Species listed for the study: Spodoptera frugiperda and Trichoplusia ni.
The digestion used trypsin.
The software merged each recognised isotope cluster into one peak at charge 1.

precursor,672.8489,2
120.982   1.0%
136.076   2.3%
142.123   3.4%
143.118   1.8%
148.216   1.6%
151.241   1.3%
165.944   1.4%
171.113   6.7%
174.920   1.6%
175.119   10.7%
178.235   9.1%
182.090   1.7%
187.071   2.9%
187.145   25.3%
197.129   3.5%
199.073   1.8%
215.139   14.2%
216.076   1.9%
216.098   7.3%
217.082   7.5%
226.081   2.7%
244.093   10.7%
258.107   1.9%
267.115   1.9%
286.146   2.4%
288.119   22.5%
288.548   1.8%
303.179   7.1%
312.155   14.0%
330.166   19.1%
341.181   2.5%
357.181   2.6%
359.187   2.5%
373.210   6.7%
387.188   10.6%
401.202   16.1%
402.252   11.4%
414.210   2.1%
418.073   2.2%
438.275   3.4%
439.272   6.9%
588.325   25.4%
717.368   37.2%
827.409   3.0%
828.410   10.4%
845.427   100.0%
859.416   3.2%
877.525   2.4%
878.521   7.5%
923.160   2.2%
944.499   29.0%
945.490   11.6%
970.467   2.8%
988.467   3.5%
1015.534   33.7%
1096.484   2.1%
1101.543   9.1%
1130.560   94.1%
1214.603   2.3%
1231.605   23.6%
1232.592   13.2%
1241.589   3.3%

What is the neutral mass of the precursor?
1343.683 Da, calculated as (m/z − 1.00728) × 2.

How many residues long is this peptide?
Length: 11 residues.

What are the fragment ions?
175.119	y1+ +R
303.179	y2+ +Q
402.252	y3+ +V
588.325	y4+ +W
717.368	y5+ +E
359.187	y5++
845.427	y6+ +Q
944.499	y7+ +V
1015.534	y8+ +A
1130.560	y9+ +D
1231.605	y10+ +T
215.139	b2+ +IT
330.166	b3+ +D
401.202	b4+ +A
827.409	y6-H2O+
828.410	y6-NH3+
414.210	y6-H2O++
197.129	b2-H2O+
312.155	b3-H2O+
187.145	a2+
373.210	a4+
143.118	internal AV-CO
171.113	internal AV
187.071	internal DA
199.073	internal TD-H2O
217.082	internal TD
258.107	internal QE
288.119	internal TDA
387.188	internal TDAV

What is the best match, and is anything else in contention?
* ITDAVQEWVQR - 99%

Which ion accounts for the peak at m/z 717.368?
At m/z 717.368 the ion is y5+, which denotes the last 5 residues (EWVQR), charge 1+.